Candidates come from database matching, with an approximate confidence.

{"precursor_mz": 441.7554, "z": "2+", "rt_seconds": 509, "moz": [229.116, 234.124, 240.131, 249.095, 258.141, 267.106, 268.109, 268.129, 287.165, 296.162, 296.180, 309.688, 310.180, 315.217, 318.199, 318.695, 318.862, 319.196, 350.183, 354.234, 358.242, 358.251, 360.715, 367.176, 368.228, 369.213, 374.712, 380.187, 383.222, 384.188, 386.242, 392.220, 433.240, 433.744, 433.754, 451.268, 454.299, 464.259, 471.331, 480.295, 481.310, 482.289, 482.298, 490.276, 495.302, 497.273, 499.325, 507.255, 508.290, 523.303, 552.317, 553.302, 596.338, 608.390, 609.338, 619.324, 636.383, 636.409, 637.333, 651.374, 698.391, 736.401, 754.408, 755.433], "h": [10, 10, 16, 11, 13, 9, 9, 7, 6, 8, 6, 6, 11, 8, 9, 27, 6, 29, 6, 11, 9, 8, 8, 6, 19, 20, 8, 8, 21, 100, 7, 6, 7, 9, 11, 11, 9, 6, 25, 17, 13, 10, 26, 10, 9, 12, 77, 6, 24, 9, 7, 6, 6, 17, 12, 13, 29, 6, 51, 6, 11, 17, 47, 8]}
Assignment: KGTVIHEV
Est. probability: 0.99
Modifications: none
Theoretical neutral mass: 881.4971 Da
Precursor error: -0.9 ppm
Intensity explained: 55%
Bonds covered: 6 of 7
Protein's organism: Mus musculus
Residues whose order the peaks leave open: G2-T3
What each peak is: 384.188 = y3 | 499.325 = b5 | 754.408 = y7 | 636.383 = b6 | 318.695 = b6++ | 482.298 = b5-NH3 | 471.331 = a5 | 383.222 = b7++ | 369.213 = b4-NH3 | 368.228 = b4-H2O | 736.401 = y7-H2O | 608.390 = a6 | 240.131 = y4-H2O++ | 481.310 = b5-H2O | 497.273 = y4 | 310.180 = b6-NH3++ | 451.268 = internal TVIH | 229.116 = y2-H2O | 358.242 = a4 | 386.242 = b4 | 433.240 = parent-NH3++ | 596.338 = y5 | 309.688 = b6-H2O++

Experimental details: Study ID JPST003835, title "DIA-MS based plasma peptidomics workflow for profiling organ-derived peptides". Material from Mus musculus was analysed. Sample details: material: plasma; extract: endogenous peptide extract. Digestion enzyme: none used. Measured on timsTOF HT.